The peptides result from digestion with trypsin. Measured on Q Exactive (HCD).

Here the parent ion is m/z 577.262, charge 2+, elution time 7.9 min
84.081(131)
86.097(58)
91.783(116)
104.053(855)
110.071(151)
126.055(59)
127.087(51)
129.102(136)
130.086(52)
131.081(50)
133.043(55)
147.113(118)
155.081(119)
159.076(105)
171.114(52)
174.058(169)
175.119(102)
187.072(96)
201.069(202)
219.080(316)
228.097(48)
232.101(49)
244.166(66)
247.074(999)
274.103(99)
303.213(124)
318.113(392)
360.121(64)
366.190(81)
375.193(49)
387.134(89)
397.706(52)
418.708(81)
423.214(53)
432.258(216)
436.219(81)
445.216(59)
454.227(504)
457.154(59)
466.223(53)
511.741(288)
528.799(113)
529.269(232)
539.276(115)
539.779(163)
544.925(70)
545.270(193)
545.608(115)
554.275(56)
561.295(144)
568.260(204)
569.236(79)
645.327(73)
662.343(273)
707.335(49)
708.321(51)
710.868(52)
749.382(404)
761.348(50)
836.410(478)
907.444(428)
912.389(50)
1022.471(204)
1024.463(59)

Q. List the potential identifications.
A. MDASSTEERK (0.99)

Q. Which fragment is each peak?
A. immonium K-NH3 = 84.081; immonium M = 104.053; y1-H2O = 129.102; y1-NH3 = 130.086; int(AS-CO) = 131.081; y1 = 147.113; int(AS) = 159.076; int(DA) = 187.072; a2 = 219.080; b2 = 247.074; int(DAS) = 274.103; y2 = 303.213; b3 = 318.113; y6-H2O²⁺ = 366.190; y6²⁺ = 375.193; b4-H2O = 387.134; y7²⁺ = 418.708; y3 = 432.258; y8-H2O²⁺ = 445.216; y8²⁺ = 454.227; y9²⁺ = 511.741; y4 = 561.295; p-H2O²⁺ = 568.260; y5-NH3 = 645.327; y5 = 662.343; y6 = 749.382; y7 = 836.410; y8 = 907.444; y9 = 1022.471

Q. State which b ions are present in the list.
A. b2 and b3.